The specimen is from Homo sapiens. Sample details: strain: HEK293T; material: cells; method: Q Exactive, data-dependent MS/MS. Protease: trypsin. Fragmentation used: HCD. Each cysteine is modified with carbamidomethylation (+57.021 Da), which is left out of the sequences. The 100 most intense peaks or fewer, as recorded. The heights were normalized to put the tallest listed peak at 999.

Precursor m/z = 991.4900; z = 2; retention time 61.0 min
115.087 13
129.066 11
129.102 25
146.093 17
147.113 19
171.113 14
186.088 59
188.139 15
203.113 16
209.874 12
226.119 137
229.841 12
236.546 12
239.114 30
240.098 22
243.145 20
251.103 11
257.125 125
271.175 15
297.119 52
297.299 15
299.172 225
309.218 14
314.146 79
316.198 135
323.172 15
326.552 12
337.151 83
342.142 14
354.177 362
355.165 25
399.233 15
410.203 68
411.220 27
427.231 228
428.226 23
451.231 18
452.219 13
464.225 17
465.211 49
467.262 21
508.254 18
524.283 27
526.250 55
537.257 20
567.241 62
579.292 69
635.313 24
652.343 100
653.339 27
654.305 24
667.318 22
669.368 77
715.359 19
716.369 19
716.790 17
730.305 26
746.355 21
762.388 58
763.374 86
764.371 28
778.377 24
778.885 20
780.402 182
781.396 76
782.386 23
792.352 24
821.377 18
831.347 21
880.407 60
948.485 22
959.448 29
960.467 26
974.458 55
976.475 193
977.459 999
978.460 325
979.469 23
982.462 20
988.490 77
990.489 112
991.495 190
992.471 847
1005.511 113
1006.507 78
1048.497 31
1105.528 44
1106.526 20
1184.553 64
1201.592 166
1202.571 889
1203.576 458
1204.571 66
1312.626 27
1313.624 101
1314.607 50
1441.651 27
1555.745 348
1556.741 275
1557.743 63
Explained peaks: 147.113 (y1 +K), 411.220 (y3 +YT), 526.250 (y4 +D), 654.305 (y5 +Q), 880.407 (y7 +PQ(+0.98)), 977.459 (y8 +P), 1048.497 (y9 +A), 1105.528 (y10 +G), 1202.571 (y11 +P), 1555.745 (y14 +PQQ), 778.377 (y14++), 171.113 (b2 +IG), 299.172 (b3 +Q), 427.231 (b4 +Q), 524.283 (b5 +P), 652.343 (b6 +Q), 780.402 (b7 +Q), 1005.511 (b10 +PGA), 129.102 (y1-H2O), 959.448 (y8-H2O), 1184.553 (y11-H2O), 1312.626 (y12-H2O), 1441.651 (y13-NH3), 410.203 (b4-NH3), 635.313 (b6-NH3), 762.388 (b7-H2O), 763.374 (b7-NH3), 988.490 (b10-NH3), 271.175 (a3), 399.233 (a4), 129.066 (internal-GA), 186.088 (internal-GQ), 226.119 (internal-QP), 257.125 (internal-QQ), 314.146 (internal-GQQ), 323.172 (internal-PGAP), 354.177 (internal-QQP), 451.231 (internal-PQQP), 508.254 (internal-PQQPG), 567.241 (internal-PPQ(+0.98)QD), 579.292 (internal-PQQPGA), 730.305 (internal-PPQ(+0.98)QDY), 764.371 (b7-NH3 isotope), 778.885 (y14++ isotope), 978.460 (y8 isotope), 979.469 (y8 2nd isotope), 1006.507 (b10 isotope), 1106.526 (y10 isotope), 1203.576 (y11 isotope), 1204.571 (y11 2nd isotope), 1556.741 (y14 isotope), 1557.743 (y14 2nd isotope)
Proposed peptide: IGQQPQQPGAPPQ(+0.98)QDYTK (0.85); alternatively IGQQPQQPGAPPQQ(+0.98)DYTK (0.15)
The fragments leave the site open.
Chemical formula: C86H132N24O30 | Monoisotopic mass: 1980.9541 Da | Protein's organism: Homo sapiens | Observed mass: 1980.965 Da | Residues whose order the peaks leave open: I1-G2, P12-Q13, Y16-T17